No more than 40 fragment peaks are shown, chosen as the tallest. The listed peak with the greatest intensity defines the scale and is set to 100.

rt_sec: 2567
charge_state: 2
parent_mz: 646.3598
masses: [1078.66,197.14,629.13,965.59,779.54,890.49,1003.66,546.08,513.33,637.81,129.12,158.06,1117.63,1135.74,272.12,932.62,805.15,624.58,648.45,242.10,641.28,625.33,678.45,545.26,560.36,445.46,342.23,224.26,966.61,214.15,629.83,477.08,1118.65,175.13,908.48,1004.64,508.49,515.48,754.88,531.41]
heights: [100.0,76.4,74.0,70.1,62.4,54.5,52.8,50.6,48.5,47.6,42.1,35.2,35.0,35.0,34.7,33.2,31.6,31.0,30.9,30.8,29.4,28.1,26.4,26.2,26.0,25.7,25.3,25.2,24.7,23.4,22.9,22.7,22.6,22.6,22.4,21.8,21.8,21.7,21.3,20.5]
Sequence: GRLGETYLLGGR
Confidence: 99%
Competing matches: none in contention
Molecular formula: C56H94N18O17
Calculated monoisotopic mass: 1290.7044 Da
Error: +0.5 ppm
Matched intensity: 47%
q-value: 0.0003
Ions assigned: 175.13 [y1]; 197.14 [b2-17]; 214.15 [b2]; 513.33 [b5]; 515.48 [y5]; 678.45 [y6]; 779.54 [y7]; 890.49 [b8]; 908.48 [y8]; 965.59 [y9]; 966.61 [y9 iso1]; 1003.66 [b9]; 1004.64 [b9 iso1]; 1078.66 [y10]; 1117.63 [b11]; 1118.65 [b11 iso1]

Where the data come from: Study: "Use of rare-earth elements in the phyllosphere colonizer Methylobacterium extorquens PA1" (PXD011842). The sample was obtained from Methylorubrum extorquens PA1. Experimental condition: strain: PA1; material: bacterial cells. Digestion of the proteins employed trypsin. Measured on Orbitrap Fusion (HCD). MS2 resolution: low (0.5 m/z tolerance).